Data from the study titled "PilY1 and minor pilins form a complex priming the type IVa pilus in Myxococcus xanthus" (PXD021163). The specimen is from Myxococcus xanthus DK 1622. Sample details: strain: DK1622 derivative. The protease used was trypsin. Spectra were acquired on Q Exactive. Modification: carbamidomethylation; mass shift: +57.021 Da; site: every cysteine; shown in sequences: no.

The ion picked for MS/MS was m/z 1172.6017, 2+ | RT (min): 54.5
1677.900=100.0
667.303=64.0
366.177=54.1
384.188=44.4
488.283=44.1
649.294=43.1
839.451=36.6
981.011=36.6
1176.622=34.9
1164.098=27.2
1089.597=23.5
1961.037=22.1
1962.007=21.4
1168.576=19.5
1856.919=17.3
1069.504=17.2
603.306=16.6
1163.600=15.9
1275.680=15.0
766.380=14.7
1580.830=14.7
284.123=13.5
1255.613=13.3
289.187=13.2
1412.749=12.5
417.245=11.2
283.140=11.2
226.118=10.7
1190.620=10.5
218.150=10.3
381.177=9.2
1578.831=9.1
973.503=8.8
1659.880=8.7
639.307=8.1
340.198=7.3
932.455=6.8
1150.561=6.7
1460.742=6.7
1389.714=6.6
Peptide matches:
1. PGAGTPGEPPAHVSPLLYDAQAAK - 0.99
Modifications: none
Calculated mass: 2343.1859 Da
Precursor mass error: +1.3 ppm
Matched intensity: 93%
Cleavages seen: 15 of 23
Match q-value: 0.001
Precursor neutral mass: 2343.189 Da
Residues whose order the peaks leave open: P1-A3, P6-E8, P10-A11, P15-L17, A23-K24
What each peak is: 218.15: y2+ | 289.19: y3+ | 417.25: y4+ | 488.28: y5+ | 603.31: y6+ | 766.38: y7+ | 1089.60: y10+ | 1176.62: y11+ | 1275.68: y12+ | 1412.75: y13+ | 1580.83: y15+ | 1677.90: y16+ | 839.45: y16++ | 1961.04: y19+ | 981.01: y19++ | 226.12: b3+ | 283.14: b4+ | 384.19: b5+ | 667.30: b8+ | 932.46: b11+ | 1069.50: b12+ | 1168.58: b13+ | 1255.61: b14+ | 1578.83: b17+ | 1856.92: b19+ | 1659.88: y16-H2O+ | 366.18: b5-H2O+ | 649.29: b8-H2O+ | 1150.56: b13-H2O+ | 639.31: a8+ | 1163.60: parent-H2O++ | 1164.10: parent-NH3++ | 284.12: internal-PGE | 381.18: internal-PGEP